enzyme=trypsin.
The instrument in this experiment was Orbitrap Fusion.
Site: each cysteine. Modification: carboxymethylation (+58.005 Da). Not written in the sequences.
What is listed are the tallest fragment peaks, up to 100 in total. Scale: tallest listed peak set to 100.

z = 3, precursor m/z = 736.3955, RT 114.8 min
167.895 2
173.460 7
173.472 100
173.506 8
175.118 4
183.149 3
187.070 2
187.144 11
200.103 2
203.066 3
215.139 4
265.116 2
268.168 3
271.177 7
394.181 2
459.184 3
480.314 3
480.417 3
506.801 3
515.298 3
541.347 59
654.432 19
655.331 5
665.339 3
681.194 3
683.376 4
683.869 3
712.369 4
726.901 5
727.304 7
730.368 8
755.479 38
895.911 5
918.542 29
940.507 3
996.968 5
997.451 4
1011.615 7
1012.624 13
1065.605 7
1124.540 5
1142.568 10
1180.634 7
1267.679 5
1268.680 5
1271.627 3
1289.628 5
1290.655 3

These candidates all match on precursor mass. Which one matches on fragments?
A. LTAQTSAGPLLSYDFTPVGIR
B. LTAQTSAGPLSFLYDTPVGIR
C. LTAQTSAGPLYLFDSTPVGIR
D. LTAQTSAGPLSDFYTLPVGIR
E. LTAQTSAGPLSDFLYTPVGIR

Choose D, LTAQTSAGPLSDFYTLPVGIR. Matched ions (b and y): 7 for A, 8 for B, 7 for C, 14 for D and 12 for E.

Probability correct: 0.99
Annotated peaks: 175.12 y1, 187.14 a2, 200.10 internal AQ, 203.07 internal SD, 215.14 b2, 265.12 internal YT, 268.17 b3-H2O, 271.18 y5²⁺, 541.35 y5, 654.43 y6, 655.33 b7-H2O, 712.37 b8-H2O, 730.37 b8, 755.48 y7, 918.54 y8, 940.51 b10, 1065.61 y9, 1124.54 b12-H2O, 1142.57 b12, 1180.63 y10, 1267.68 y11, 1268.68 y11 isotope, 1271.63 b13-H2O, 1289.63 b13